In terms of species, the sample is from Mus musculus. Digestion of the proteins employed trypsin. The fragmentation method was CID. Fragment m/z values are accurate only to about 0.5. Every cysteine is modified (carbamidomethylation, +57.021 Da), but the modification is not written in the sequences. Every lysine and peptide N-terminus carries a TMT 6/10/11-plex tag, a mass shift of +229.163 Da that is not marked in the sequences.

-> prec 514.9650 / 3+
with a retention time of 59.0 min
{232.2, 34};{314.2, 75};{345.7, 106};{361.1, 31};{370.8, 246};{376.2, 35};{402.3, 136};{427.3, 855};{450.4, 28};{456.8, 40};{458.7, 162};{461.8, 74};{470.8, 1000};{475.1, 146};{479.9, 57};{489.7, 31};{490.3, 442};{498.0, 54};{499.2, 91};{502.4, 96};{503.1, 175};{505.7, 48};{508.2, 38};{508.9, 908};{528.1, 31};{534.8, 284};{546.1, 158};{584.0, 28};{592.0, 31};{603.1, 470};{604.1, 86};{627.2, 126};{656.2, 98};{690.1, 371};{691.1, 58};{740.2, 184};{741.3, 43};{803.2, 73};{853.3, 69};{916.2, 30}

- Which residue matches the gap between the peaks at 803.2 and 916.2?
  The gap amounts to 113.0; the matching residue is leucine or isoleucine (L/I) at residue mass 113.1.

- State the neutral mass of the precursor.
  Neutral mass = 3 × (m/z − 1.00728) = 1541.873 Da.

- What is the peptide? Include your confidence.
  {"ANLVLLSGANEGR": "99%"}

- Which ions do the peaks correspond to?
  y7²⁺ = 345.7; y3 = 361.1; b5²⁺ = 370.8; y8²⁺ = 402.3; b6²⁺ = 427.3; y9²⁺ = 458.7; b7-H2O²⁺ = 461.8; b7²⁺ = 470.8; y4 = 475.1; b8-H2O²⁺ = 490.3; b8²⁺ or y10-H2O²⁺ = 499.2; y10²⁺ = 508.2; precursor-H2O³⁺ = 508.9; b9²⁺ = 534.8; y5 = 546.1; y6 = 603.1; y6 13C = 604.1; b4 = 627.2; b11²⁺ = 656.2; y7 = 690.1; y7 13C = 691.1; b5 = 740.2; b5 13C = 741.3; y8 = 803.2; b6 = 853.3; y9 = 916.2

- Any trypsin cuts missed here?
  No missed cleavages.